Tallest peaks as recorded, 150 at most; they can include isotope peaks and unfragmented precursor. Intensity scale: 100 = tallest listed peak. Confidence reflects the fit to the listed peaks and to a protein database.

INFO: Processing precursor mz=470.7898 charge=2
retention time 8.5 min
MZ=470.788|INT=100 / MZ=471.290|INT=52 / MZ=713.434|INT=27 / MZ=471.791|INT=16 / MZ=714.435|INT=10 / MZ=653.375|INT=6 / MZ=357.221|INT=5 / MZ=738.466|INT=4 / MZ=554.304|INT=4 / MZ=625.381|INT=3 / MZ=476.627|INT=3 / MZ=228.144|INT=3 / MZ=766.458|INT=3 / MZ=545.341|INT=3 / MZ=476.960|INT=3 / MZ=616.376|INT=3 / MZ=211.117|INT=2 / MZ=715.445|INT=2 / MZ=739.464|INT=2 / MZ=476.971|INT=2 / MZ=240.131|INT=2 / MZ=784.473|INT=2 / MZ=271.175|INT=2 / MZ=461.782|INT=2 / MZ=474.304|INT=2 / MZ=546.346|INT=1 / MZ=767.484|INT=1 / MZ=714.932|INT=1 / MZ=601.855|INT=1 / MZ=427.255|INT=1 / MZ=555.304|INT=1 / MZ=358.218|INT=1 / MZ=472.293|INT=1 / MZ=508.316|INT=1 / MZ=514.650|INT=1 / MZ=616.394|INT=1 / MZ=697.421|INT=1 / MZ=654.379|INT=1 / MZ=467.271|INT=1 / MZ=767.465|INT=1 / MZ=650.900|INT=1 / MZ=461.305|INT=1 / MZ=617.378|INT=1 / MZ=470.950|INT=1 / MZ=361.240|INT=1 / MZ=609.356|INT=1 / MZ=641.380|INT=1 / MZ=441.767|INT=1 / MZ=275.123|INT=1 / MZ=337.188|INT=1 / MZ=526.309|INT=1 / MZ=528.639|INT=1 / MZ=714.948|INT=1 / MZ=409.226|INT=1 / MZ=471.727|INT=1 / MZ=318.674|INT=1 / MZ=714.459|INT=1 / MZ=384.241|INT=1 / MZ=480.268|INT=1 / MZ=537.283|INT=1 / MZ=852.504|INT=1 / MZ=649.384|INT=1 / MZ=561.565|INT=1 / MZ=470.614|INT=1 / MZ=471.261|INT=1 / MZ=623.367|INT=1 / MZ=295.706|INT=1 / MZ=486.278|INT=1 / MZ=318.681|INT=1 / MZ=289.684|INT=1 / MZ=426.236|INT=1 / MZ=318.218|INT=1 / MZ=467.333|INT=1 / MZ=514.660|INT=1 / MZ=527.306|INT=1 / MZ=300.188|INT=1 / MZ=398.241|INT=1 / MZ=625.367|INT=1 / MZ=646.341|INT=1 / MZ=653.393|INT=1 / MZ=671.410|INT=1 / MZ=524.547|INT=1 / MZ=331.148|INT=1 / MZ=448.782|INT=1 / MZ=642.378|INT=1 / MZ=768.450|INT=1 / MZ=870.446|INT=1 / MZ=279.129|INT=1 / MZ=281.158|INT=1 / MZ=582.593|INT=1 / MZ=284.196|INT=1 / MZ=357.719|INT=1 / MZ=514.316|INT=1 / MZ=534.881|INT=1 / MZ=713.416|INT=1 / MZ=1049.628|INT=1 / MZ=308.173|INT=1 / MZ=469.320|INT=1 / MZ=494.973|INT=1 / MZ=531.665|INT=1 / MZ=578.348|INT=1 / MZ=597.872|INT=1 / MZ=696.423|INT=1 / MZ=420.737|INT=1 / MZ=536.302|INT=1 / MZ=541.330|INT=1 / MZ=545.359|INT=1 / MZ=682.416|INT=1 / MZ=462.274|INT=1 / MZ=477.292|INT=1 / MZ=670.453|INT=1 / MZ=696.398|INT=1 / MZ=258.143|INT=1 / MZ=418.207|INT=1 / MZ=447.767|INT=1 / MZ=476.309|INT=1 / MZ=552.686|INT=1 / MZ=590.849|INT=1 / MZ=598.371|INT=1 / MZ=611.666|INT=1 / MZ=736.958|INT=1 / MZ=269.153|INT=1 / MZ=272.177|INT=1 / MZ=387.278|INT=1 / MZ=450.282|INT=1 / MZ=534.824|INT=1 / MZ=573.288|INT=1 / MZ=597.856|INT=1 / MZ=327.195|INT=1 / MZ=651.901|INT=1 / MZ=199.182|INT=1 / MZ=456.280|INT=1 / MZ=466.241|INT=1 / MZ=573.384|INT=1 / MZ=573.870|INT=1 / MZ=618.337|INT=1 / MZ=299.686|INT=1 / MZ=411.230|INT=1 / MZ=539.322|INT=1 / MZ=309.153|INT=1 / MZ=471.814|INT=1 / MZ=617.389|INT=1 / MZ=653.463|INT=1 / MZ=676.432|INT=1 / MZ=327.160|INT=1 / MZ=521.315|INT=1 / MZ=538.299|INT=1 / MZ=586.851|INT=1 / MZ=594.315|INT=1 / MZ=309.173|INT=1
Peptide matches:
  ARPAASVLR 99%
Monoisotopic mass: 939.5614 Da | Intensity explained: 81% | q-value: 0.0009 | Residues the ladder does not order: A1-R2
Interpreted peaks: 470.79 (prec^2+); 471.29 (prec^2+ isotope); 713.43 (y7); 471.79 (prec^2+ 2nd isotope); 714.44 (y7 isotope); 653.38 (b7); 357.22 (y7^2+); 738.47 (a8); 554.30 (b6); 625.38 (a7); 228.14 (b2); 766.46 (b8); 545.34 (y5); 616.38 (y6); 211.12 (b2-17); 739.46 (a8 isotope); 271.18 (y2-17); 461.78 (prec-18^2+); 474.30 (y4); 546.35 (y5 isotope); 555.30 (b6 isotope); 472.29 (prec^2+ 3rd isotope); 654.38 (b7 isotope); 467.27 (b5); 767.47 (b8 isotope); 617.38 (y6 isotope); 526.31 (a6); 318.67 (b7-17^2+); 537.28 (b6-17); 852.50 (y8-17); 426.24 (int. PAASV); 357.72 (y7^2+ isotope); 308.17 (b3-17); 536.30 (b6-18); 462.27 (prec-17^2+); 696.40 (y7-17); 258.14 (int. ASV); 272.18 (y2-17 isotope); 387.28 (y3); 327.20 (b7^2+); 299.69 (y6-18^2+); 539.32 (int. PAASVL)

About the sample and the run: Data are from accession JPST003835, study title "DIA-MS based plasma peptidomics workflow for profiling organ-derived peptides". The material is from Mus musculus. Note that the peptides were measured with no protease digestion. The data come from timsTOF HT.